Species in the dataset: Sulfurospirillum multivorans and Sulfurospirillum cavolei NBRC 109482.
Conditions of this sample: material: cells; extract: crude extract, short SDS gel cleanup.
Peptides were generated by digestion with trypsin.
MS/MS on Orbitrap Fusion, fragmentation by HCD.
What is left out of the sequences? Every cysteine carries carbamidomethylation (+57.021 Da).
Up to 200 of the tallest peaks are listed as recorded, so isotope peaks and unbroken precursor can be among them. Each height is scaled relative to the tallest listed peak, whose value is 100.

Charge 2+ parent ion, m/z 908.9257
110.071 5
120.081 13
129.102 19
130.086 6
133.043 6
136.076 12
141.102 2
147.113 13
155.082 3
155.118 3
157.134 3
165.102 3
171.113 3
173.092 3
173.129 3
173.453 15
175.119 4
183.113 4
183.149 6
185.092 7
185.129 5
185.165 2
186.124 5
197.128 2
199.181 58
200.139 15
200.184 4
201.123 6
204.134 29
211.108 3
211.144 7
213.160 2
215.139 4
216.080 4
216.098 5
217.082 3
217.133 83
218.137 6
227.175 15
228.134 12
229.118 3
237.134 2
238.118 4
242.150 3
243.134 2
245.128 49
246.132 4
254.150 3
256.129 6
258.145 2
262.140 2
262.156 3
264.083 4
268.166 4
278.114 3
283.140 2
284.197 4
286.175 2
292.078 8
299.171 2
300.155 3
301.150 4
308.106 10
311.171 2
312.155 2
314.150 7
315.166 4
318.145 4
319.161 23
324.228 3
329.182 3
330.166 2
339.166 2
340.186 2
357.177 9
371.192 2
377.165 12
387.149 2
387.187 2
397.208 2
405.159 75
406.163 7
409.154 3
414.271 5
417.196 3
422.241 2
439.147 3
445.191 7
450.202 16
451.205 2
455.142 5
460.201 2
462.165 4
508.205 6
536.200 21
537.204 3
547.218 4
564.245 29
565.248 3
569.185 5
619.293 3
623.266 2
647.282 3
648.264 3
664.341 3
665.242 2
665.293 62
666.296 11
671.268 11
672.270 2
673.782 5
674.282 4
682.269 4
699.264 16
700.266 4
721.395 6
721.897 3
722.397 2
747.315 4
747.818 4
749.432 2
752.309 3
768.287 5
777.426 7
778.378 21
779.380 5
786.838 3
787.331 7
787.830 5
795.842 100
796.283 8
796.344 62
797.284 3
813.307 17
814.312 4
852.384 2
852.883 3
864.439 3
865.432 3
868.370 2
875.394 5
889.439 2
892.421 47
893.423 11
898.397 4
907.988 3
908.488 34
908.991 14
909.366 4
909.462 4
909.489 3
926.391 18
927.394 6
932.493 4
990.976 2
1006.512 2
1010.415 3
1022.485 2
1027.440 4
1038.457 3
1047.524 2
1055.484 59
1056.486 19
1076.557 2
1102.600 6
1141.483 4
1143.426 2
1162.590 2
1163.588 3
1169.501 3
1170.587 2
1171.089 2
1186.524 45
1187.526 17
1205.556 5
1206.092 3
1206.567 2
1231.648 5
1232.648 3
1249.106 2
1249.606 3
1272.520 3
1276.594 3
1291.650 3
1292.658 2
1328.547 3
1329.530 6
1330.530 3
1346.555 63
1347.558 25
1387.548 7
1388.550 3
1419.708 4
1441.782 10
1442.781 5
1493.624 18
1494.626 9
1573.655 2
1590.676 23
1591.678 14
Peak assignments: 147.113 y1+ | 204.134 y2+ | 319.161 y3+ | 450.202 y4+ | 564.245 y5+ | 665.293 y6+ | 778.378 y7+ | 892.421 y8+ | 1055.484 y9+ | 1186.524 y10+ | 1346.555 y11+ | 673.782 y11++ | 1493.624 y12+ | 747.315 y12++ | 1590.676 y13+ | 795.842 y13++ | 852.384 y14++ | 227.175 b2+ | 324.228 b3+ | 129.102 y1-H2O+ | 130.086 y1-NH3+ | 186.124 y2-H2O+ | 301.150 y3-H2O+ | 547.218 y5-NH3+ | 647.282 y6-H2O+ | 648.264 y6-NH3+ | 875.394 y8-NH3+ | 1038.457 y9-NH3+ | 1169.501 y10-NH3+ | 1328.547 y11-H2O+ | 1329.530 y11-NH3+ | 1573.655 y13-NH3+ | 786.838 y13-H2O++ | 787.331 y13-NH3++ | 199.181 a2+ | 183.149 IP-CO internal | 197.128 IT-H2O internal | 200.139 NI-CO internal | 211.144 IP internal | 215.139 IT internal | 216.098 TN internal | 217.133 PF-CO internal | 228.134 NI internal | 245.128 PF internal | 264.083 CM-CO internal | 278.114 YN internal | 292.078 CM internal | 308.106 FC internal | 311.171 NIT-H2O internal | 329.182 NIT internal | 405.159 PFC internal | 409.154 MYN internal | 439.147 FCM internal | 455.142 CMY internal | 462.165 TNMD internal | 536.200 PFCM internal | 569.185 CMYN internal | 699.264 PFCMY internal | 813.307 PFCMYN internal | 120.081 imm F | 133.043 imm C(cam) | 136.076 imm Y | 200.184 a2+ iso1 | 218.137 PF-CO internal iso1 | 246.132 PF internal iso1 | 406.163 PFC internal iso1 | 451.205 y4+ iso1 | 537.204 PFCM internal iso1 | 565.248 y5+ iso1 | 666.296 y6+ iso1 | 674.282 y11++ iso1 | 700.266 PFCMY internal iso1 | 747.818 y12++ iso1 | 779.380 y7+ iso1 | 787.830 y13-NH3++ iso1 | 796.344 y13++ iso1 | 814.312 PFCMYN internal iso1 | 852.883 y14++ iso1 | 893.423 y8+ iso1 | 1056.486 y9+ iso1 | 1187.526 y10+ iso1 | 1330.530 y11-NH3+ iso1 | 1347.558 y11+ iso1 | 1494.626 y12+ iso1 | 1591.678 y13+ iso1
Best candidate: LIPFCMYNITNMDGK (confidence 99%)
Formula: C80H125N19O23S3 | Mass error: +0.6 ppm | Share of listed intensity explained: 73% | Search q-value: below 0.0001